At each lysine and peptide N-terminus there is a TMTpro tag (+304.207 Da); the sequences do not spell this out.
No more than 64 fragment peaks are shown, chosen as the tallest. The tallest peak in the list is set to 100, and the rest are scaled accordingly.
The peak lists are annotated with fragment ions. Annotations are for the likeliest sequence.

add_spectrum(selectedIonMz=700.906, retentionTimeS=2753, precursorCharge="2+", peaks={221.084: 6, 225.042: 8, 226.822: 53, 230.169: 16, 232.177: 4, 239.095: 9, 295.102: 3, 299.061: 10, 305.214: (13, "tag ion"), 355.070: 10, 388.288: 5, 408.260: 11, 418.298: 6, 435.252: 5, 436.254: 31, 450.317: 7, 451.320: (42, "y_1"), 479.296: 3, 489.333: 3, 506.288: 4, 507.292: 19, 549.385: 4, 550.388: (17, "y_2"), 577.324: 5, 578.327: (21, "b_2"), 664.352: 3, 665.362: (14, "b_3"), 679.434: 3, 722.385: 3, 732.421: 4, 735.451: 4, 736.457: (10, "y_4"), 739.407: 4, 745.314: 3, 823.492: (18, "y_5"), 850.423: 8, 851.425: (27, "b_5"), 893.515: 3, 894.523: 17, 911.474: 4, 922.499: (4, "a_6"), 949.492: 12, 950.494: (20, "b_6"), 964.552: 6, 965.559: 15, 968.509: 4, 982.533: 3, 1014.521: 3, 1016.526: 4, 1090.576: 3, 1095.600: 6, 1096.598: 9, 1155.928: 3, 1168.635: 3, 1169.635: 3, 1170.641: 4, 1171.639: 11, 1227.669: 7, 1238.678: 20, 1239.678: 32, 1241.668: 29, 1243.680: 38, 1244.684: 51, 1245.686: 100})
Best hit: SWSEGVK (doubtful) or SWSGEVK (doubtful)
The order of two neighbouring residues is in doubt.

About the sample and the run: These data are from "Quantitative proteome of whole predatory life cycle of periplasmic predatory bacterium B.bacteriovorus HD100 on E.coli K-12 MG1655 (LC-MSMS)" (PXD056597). The biological material was derived from Bdellovibrio bacteriovorus HD100. The proteins were cleaved with trypsin. The experiment used Orbitrap Fusion Lumos as its mass spectrometer.